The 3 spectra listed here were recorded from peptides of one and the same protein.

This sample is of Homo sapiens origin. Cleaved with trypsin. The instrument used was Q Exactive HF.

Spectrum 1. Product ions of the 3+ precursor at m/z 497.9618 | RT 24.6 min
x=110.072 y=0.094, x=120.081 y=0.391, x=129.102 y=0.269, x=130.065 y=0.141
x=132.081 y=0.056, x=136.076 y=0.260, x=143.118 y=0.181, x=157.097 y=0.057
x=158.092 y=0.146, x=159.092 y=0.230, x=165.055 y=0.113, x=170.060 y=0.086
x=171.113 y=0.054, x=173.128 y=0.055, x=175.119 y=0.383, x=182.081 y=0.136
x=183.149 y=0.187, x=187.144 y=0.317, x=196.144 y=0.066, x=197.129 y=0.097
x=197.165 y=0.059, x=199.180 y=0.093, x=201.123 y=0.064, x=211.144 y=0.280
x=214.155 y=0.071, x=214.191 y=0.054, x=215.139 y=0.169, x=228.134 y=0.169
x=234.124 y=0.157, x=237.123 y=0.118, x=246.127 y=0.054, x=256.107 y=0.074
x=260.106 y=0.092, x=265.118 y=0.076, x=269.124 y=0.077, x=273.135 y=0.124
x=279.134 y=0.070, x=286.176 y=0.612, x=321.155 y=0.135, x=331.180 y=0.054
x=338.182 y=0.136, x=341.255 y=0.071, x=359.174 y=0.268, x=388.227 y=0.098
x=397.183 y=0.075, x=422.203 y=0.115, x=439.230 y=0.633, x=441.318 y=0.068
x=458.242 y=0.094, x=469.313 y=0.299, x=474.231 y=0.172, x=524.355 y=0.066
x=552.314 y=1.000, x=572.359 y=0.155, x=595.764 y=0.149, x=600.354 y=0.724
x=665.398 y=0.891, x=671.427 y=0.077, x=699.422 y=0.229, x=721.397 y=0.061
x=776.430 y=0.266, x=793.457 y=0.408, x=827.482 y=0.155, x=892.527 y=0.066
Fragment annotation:
175.119 → y1
338.182 → y2
439.230 → y3
552.314 → y4
665.398 → y5
793.457 → y6
892.527 → y7
341.255 → b3
469.313 → b5
600.354 → b6
699.422 → b7
827.482 → b8
158.092 → y1-NH3
321.155 → y2-NH3
422.203 → y3-NH3
776.430 → y6-NH3
388.227 → y6-H2O 2+
214.191 → a2
441.318 → a5
572.359 → a6
671.427 → a7
129.102 → internal-VG-CO
157.097 → internal-VG
187.144 → internal-IT-CO
197.129 → internal-IT-H2O
215.139 → internal-IT
228.134 → internal-VQ
237.123 → internal-TY-CO
260.106 → internal-GAM
265.118 → internal-TY
359.174 → internal-MVQ
136.076 → Imm-Y
ID: KIVGAMVQIITYR (confidence 99%)

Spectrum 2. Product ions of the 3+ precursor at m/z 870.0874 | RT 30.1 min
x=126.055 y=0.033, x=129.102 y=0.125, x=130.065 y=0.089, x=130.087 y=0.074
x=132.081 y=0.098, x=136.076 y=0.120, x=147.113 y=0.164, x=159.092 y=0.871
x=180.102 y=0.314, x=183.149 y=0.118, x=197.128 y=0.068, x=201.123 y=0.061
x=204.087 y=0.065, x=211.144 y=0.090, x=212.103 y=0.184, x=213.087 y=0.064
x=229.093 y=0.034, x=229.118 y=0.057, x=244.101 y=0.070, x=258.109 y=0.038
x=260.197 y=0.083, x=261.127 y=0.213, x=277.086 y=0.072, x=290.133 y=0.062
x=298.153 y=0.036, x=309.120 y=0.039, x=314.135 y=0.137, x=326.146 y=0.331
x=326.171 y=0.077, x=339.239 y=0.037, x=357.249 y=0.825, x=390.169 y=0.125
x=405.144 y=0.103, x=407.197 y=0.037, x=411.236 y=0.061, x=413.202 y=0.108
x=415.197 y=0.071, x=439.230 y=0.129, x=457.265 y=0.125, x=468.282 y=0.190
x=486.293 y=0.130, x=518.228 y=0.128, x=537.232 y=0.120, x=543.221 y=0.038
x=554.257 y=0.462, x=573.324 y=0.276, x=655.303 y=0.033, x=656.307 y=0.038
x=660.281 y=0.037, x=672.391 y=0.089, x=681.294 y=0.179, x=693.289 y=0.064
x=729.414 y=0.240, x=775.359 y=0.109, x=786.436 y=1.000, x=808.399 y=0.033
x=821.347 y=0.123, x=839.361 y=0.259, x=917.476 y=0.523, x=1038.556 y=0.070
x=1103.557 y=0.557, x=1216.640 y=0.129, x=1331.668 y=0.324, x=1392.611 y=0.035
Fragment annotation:
147.113 → y1
260.197 → y2
357.249 → y3
486.293 → y4
573.324 → y5
672.391 → y6
729.414 → y7
786.436 → y8
917.476 → y9
1103.557 → y10
1216.640 → y11
1331.668 → y12
261.127 → b2
390.169 → b3
518.228 → b4
681.294 → b5
839.361 → b7
1392.611 → b12
129.102 → y1-H2O
130.087 → y1-NH3
339.239 → y3-H2O
468.282 → y4-H2O
197.128 → b2-CH4SO
326.171 → b3-CH4SO
775.359 → b7-CH4SO
821.347 → b7-H2O
183.149 → internal-PL-CO
201.123 → internal-ID-CO
211.144 → internal-PL
212.103 → internal-PN
229.093 → internal-NN
229.118 → internal-ID
258.109 → internal-EQ
277.086 → internal-M[+15.9949]E
314.135 → internal-SEP
326.146 → internal-PNN
405.144 → internal-M[+15.9949]EQ
413.202 → internal-VSEP
415.197 → internal-DIW
439.230 → internal-PNNI
554.257 → internal-PNNID
136.076 → Imm-Y
159.092 → Imm-W
ID: LM[+15.9949]EQYGTPNNIDIWMGGVSEPLK (confidence 99%)

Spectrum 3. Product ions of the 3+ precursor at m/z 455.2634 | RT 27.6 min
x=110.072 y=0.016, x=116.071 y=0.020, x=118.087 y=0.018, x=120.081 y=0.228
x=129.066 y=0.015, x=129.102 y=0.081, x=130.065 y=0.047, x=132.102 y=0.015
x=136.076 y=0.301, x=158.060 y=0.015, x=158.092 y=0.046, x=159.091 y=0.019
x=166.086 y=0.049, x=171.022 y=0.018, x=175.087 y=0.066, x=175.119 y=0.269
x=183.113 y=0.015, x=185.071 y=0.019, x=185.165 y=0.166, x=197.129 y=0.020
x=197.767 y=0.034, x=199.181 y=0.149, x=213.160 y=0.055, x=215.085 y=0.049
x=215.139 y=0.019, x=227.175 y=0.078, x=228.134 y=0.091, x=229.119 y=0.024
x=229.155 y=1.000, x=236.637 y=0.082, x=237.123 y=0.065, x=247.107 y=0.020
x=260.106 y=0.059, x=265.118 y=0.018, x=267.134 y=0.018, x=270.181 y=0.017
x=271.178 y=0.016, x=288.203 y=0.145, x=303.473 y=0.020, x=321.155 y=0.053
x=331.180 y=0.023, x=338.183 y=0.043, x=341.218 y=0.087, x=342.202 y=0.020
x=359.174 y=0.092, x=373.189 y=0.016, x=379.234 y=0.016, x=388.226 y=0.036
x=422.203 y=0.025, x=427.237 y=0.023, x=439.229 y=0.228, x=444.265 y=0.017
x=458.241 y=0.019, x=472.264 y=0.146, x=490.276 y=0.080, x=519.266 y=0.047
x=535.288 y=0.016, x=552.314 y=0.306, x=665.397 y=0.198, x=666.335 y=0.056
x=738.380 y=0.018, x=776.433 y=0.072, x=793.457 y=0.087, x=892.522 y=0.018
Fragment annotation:
175.119 → y1
338.183 → y2
439.229 → y3
552.314 → y4
665.397 → y5
793.457 → y6
892.522 → y7
213.160 → b2
270.181 → b3
341.218 → b4
472.264 → b5
158.092 → y1-NH3
321.155 → y2-NH3
422.203 → y3-NH3
535.288 → y4-NH3
776.433 → y6-NH3
388.226 → y6-H2O 2+
185.165 → a2
444.265 → a5
129.066 → internal-GA
197.129 → internal-IT-H2O
199.181 → internal-II-CO
215.139 → internal-IT
227.175 → internal-II
228.134 → internal-VQ
237.123 → internal-TY-CO
247.107 → internal-TY-H2O
260.106 → internal-GAM
265.118 → internal-TY
359.174 → internal-MVQ
136.076 → Imm-Y
ID: IVGAMVQIITYR (confidence 99%)

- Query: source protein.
  Myeloperoxidase (MPO, P05164).

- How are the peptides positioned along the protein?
  KIVGAMVQIITYR (448-460), IVGAMVQIITYR (449-460), LMEQYGTPNNIDIWMGGVSEPLK (630-652).

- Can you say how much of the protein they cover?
  36 out of 745 residues (5%).